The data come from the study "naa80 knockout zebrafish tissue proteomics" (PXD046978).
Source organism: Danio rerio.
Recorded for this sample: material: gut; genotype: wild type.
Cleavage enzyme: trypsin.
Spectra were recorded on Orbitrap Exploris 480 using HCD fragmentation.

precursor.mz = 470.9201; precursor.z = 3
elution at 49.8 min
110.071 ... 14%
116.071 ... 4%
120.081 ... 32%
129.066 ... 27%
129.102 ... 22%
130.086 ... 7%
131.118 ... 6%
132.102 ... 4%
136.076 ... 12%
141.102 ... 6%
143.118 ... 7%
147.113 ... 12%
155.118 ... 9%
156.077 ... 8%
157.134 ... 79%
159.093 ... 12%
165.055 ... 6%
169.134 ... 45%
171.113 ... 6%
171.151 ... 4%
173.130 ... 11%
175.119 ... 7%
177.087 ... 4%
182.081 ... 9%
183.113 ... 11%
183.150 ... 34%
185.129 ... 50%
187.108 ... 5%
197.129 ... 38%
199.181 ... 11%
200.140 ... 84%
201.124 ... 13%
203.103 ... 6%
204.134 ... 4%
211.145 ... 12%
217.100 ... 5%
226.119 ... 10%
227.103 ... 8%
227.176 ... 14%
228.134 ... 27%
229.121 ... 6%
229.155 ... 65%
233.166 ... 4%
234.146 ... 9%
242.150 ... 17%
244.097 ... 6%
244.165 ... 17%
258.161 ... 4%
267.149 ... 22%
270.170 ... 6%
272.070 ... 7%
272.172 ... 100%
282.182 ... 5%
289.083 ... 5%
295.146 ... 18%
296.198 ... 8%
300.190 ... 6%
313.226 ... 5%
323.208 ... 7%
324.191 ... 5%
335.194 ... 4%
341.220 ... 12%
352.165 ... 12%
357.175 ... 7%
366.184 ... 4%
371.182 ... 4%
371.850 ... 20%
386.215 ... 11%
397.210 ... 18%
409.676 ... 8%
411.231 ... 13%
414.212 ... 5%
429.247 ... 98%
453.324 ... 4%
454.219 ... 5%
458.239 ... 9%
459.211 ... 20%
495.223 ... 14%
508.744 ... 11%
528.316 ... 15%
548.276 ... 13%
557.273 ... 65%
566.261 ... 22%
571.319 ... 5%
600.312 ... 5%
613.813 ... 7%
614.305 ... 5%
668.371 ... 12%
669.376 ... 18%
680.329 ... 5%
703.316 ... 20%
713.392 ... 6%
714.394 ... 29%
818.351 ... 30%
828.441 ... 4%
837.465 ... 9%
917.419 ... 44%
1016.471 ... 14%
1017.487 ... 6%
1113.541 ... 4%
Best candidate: ALLPVVDHATC[Carbamidomethyl]SK [99%]
Mods: carbamidomethylation on C11
Chemical formula: C61H103N17O19S
Precursor error: +3.4 ppm
Intensity explained: 31%
Bonds covered: 10 of 12
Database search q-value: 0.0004
Organism: Danio rerio
Neutral mass: 1409.738 Da
Cleavage: one end was not made by the enzyme
Labelled peaks:
m/z 110.071: Imm-H
m/z 129.102: y1-H2O
m/z 130.086: y1-NH3
m/z 147.113: y1
m/z 157.134: a2
m/z 185.129: b2
m/z 234.146: y2
m/z 296.198: int PVV
m/z 352.165: y6++
m/z 371.850: y10+++
m/z 409.676: y7++
m/z 459.211: y8++
m/z 495.223: y4
m/z 508.744: y9++
m/z 548.276: y10-H2O++
m/z 557.273: y10++
m/z 566.261: y5
m/z 613.813: y11++
m/z 703.316: y6
m/z 818.351: y7
m/z 917.419: y8
m/z 1016.471: y9
m/z 1113.541: y10